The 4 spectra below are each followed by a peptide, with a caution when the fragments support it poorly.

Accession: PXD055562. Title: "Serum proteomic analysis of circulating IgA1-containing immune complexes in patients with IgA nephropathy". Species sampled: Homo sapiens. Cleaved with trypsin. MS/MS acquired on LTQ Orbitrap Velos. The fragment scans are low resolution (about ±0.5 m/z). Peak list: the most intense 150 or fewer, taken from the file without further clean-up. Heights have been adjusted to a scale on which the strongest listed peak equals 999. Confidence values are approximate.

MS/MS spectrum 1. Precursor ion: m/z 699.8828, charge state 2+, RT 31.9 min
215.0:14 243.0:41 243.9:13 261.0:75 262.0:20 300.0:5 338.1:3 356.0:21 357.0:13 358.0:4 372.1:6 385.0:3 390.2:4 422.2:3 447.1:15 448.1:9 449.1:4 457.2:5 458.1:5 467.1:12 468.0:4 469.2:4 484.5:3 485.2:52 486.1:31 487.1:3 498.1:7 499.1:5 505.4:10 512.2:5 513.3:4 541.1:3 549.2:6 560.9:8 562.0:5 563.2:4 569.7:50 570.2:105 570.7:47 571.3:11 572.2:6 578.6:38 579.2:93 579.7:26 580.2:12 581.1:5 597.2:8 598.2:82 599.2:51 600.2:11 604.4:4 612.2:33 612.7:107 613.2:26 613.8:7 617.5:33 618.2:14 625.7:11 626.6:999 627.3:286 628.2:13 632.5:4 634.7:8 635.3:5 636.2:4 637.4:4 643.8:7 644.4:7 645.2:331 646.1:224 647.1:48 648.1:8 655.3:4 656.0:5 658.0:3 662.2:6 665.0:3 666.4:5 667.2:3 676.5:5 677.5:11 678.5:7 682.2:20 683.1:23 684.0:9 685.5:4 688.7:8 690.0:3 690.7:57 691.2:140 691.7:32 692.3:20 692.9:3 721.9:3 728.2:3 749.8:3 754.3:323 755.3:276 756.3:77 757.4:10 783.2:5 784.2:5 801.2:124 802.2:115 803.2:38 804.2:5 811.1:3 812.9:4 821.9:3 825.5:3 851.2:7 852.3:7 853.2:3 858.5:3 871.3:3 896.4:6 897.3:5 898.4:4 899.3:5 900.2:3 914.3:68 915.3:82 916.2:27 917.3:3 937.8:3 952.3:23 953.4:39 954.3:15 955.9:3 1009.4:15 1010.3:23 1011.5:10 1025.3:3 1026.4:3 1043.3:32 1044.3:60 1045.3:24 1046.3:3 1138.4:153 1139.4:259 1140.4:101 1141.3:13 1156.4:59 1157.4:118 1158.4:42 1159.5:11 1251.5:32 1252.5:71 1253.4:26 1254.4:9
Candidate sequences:
1. LELELRPTGEIE, almost certain, 99%
Marked peaks: 261.0 (y2), 356.0 (b3), 485.2 (b4), 570.2 (a5), 579.2 (y10++), 598.2 (b5), 626.6 (b11++), 645.2 (y6), 690.7 (p-H2O++), 754.3 (b6), 801.2 (y7), 914.3 (y8), 952.3 (b8), 1043.3 (y9), 1138.4 (b10), 1139.4 (y10-NH3), 1140.4 (y10-NH3 isotope), 1156.4 (y10), 1251.5 (b11)

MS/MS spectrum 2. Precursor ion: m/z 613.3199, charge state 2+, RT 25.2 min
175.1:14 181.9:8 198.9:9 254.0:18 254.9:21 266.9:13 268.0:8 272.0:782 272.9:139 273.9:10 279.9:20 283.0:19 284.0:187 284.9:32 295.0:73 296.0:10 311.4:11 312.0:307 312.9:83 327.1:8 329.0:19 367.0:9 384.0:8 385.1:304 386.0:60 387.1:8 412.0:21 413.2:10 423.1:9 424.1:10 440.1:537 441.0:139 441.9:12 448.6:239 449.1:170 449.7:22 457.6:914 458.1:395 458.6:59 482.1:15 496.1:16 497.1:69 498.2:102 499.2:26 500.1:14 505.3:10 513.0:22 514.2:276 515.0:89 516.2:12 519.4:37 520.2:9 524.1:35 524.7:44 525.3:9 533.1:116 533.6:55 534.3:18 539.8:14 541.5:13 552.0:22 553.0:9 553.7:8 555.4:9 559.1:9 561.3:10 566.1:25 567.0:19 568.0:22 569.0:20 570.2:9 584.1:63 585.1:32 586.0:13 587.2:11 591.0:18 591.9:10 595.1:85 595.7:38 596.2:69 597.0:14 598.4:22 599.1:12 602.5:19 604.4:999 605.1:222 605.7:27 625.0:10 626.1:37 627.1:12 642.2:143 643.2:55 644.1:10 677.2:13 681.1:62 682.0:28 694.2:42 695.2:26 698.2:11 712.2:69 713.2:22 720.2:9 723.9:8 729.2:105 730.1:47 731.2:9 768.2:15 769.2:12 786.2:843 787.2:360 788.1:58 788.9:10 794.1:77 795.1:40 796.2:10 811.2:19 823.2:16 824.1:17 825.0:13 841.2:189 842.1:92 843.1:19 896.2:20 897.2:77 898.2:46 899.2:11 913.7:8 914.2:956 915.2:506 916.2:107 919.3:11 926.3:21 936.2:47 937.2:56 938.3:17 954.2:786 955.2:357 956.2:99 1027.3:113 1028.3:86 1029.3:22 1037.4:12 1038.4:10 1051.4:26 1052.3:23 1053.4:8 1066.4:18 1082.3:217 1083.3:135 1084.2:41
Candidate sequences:
1. RPGM[+15.9949]GWPRPR, about even, 40%
2. RP[+15.9949]GMGWPRPR, about even, 40%
Positional isomers that this scan does not fully resolve.
Marked peaks (top candidate): 254.9 (y2-NH3), 272.0 (y2), 385.1 (y6++), 440.1 (b4-H2O), 458.1 (b4), 497.1 (b5-H2O), 498.2 (b5-NH3), 499.2 (b5-NH3 isotope), 604.4 (p-H2O++), 694.2 (y5-NH3), 926.3 (a8), 937.2 (b8-NH3), 938.3 (b8-NH3 isotope), 954.2 (b8), 955.2 (b8 isotope), 1051.4 (b9)

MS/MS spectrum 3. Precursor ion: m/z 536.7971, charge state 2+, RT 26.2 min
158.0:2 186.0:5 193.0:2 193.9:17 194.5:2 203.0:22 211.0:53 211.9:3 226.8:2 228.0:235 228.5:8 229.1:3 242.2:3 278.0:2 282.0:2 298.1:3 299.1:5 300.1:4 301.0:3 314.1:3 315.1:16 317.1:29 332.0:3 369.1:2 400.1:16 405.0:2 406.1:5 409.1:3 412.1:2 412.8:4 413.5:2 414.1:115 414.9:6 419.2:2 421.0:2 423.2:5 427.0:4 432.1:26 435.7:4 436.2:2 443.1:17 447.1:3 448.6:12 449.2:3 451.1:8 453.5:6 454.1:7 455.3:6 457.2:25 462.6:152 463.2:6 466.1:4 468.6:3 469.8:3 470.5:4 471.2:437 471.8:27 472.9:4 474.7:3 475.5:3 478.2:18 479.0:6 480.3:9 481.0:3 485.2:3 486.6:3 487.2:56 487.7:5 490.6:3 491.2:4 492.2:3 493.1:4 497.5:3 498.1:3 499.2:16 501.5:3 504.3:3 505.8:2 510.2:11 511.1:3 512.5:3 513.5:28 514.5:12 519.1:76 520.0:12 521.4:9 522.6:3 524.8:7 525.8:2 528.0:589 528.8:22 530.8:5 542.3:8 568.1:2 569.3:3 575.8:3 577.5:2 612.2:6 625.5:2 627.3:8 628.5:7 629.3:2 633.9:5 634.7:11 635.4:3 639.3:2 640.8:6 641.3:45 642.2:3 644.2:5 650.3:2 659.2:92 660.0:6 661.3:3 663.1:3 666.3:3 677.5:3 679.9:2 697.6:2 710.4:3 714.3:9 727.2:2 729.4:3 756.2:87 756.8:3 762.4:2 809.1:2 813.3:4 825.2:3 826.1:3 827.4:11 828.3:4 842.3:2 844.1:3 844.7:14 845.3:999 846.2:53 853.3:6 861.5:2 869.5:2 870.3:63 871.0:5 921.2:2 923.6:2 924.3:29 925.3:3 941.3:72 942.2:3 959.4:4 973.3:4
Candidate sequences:
1. VQWKVDNAL, almost certain, 99%
Marked peaks: 203.0 (y2), 211.0 (b2-NH3), 228.0 (b2), 317.1 (y3), 414.1 (b3), 432.1 (y4), 462.6 (b8-NH3++ or b8-H2O++), 471.2 (b8++), 487.2 (y8++), 528.0 (p-H2O++), 659.2 (y6), 756.2 (b6), 845.3 (y7), 846.2 (y7 isotope), 870.3 (b7), 924.3 (b8-NH3), 925.3 (b8-NH3 isotope), 941.3 (b8), 942.2 (b8 isotope)

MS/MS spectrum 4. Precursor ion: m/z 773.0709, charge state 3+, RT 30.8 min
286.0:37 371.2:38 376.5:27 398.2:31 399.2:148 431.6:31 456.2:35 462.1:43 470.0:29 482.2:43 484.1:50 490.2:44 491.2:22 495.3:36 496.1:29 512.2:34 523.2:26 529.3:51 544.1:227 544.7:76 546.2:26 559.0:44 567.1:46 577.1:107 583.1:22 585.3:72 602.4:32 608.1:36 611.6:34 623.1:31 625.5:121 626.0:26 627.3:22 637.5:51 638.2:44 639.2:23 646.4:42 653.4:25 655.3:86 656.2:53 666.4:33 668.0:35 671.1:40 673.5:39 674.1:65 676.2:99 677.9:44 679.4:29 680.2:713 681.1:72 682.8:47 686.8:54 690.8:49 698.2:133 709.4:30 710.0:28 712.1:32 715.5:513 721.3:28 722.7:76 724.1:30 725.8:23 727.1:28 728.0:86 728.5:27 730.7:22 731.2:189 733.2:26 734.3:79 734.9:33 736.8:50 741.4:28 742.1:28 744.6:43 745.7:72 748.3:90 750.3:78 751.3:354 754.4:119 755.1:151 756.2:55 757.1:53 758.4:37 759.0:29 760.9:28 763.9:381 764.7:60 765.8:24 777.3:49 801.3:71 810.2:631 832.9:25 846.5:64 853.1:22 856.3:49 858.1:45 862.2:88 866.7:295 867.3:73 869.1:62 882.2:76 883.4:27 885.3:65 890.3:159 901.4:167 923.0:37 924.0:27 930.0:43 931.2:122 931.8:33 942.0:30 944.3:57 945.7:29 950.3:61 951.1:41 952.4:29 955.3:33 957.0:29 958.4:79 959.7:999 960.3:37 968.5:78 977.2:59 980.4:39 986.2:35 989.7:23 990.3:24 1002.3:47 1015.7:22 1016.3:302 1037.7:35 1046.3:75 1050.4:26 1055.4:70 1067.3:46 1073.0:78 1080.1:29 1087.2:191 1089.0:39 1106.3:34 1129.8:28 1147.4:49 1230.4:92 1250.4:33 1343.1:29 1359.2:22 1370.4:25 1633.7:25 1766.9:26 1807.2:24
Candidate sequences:
1. TALIGEIASPNYPKPYPENSR, almost certain, 99%
Marked peaks: 286.0 (b3), 399.2 (b4), 456.2 (b5), 544.1 (y9++), 625.5 (y10++), 655.3 (b13-H2O++), 680.2 (b7-H2O), 681.1 (b7-H2O isotope), 698.2 (b7), 715.5 (y19+++), 728.0 (b14++), 731.2 (y12++), 748.3 (y6-NH3), 751.3 (b8-H2O), 810.2 (y14++), 856.3 (b9), 862.2 (y7), 866.7 (y15++), 931.2 (y16++), 959.7 (y17++), 990.3 (y8), 1016.3 (y18++), 1067.3 (b11), 1087.2 (y9), 1230.4 (b12), 1250.4 (y10)